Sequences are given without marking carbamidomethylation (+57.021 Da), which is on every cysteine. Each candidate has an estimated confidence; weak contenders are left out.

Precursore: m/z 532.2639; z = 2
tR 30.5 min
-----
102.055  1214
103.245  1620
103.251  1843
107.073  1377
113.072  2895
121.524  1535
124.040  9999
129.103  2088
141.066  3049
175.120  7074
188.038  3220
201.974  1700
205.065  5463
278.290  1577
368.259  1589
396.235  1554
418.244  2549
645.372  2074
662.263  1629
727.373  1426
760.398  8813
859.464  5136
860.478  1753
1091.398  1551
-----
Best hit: GM(ox)VDNLKDR - almost certain, 99%
Modifications: oxidation on M2 | Chemical formula: C42H74N14O16S | Calculated mass: 1062.5128 Da | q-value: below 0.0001 | Residues the ladder does not order: G1-M2, N5-L6, K7-D8
Matched peaks:
* 175.120 = y1
* 418.244 = y3
* 645.372 = y5
* 760.398 = y6
* 859.464 = y7
* 205.065 = b2
* 141.066 = b2-CH4SO

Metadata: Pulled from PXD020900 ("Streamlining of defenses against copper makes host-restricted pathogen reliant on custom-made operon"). The sample was obtained from Bordetella bronchiseptica. The sample: material: cells; medium: Stainer-Scholte medium. Proteins were subjected to digestion with trypsin. The mass spectrometer used for acquisition was Q Exactive.